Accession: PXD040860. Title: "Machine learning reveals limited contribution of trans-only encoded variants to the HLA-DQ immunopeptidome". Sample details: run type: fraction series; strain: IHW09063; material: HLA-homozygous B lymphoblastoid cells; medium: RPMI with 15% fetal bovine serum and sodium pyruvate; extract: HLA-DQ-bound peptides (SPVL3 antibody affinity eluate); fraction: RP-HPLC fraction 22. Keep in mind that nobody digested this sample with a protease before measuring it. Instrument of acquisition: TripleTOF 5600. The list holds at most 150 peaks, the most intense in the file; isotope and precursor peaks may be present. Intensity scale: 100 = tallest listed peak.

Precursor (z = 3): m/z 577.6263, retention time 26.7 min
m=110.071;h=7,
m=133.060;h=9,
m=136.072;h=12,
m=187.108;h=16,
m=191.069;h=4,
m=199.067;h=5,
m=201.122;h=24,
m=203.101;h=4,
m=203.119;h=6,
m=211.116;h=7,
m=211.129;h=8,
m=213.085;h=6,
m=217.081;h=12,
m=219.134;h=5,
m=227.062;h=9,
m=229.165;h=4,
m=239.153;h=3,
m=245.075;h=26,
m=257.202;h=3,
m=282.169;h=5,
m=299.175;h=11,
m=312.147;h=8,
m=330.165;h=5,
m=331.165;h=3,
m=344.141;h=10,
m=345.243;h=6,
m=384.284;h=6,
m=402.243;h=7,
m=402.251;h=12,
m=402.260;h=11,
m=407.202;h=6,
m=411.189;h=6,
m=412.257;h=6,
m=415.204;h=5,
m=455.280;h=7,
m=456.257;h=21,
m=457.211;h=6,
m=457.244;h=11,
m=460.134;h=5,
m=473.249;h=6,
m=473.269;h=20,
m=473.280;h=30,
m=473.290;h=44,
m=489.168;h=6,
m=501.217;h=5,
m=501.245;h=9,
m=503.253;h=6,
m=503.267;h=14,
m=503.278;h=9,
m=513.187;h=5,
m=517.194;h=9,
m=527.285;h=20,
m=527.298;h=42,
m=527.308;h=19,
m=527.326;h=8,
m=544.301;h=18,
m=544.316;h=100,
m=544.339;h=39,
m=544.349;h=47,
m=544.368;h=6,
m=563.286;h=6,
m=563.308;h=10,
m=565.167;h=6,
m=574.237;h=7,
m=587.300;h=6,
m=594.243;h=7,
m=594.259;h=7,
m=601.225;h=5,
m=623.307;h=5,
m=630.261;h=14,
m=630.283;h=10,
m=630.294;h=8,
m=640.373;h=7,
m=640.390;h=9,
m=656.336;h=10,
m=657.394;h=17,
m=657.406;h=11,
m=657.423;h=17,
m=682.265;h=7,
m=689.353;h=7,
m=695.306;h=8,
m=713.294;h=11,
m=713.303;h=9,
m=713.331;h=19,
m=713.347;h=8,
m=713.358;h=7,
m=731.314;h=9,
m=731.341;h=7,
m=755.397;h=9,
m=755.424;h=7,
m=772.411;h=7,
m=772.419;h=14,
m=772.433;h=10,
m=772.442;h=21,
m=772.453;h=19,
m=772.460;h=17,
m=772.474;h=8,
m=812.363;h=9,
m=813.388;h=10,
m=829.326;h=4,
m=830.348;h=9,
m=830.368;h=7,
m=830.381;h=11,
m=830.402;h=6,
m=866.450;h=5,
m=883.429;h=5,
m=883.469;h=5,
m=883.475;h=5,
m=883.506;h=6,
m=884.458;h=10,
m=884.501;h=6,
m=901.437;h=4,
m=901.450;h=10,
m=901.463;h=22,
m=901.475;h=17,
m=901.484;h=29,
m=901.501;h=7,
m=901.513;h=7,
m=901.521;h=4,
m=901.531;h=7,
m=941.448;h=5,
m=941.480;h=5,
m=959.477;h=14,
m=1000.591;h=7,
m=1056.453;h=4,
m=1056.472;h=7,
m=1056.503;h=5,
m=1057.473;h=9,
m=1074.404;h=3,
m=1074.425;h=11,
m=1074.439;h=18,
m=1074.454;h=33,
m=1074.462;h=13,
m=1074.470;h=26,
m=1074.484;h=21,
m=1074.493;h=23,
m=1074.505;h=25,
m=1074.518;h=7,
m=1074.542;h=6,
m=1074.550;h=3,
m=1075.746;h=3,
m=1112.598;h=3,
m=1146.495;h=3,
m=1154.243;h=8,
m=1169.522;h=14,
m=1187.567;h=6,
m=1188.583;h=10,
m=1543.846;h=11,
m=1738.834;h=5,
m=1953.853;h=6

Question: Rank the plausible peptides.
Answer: ISEGNETVEDIAARLN
Certainty: confident, 99%

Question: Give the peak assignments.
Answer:
y1	133.060
b2	201.122
b3-H2O	312.147
b3	330.165
internal VED	344.141
y3	402.243
y4-NH3	456.257
y4	473.280
b5	501.217
y5-NH3	527.298
y5	544.316
b6	630.283
y6-NH3	640.373
y6	657.406
b7-H2O	713.303
b7	731.314
y7-NH3	755.397
y7	772.433
b8-H2O	812.363
b8	830.381
y8-H2O	883.469
y8-NH3	884.458
y8	901.475
b10-H2O	1056.453
b10	1074.462
b11-H2O	1169.522

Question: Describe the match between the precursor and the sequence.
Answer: Compared with the calculated m/z (577.6234), the error amounts to +5.1 ppm.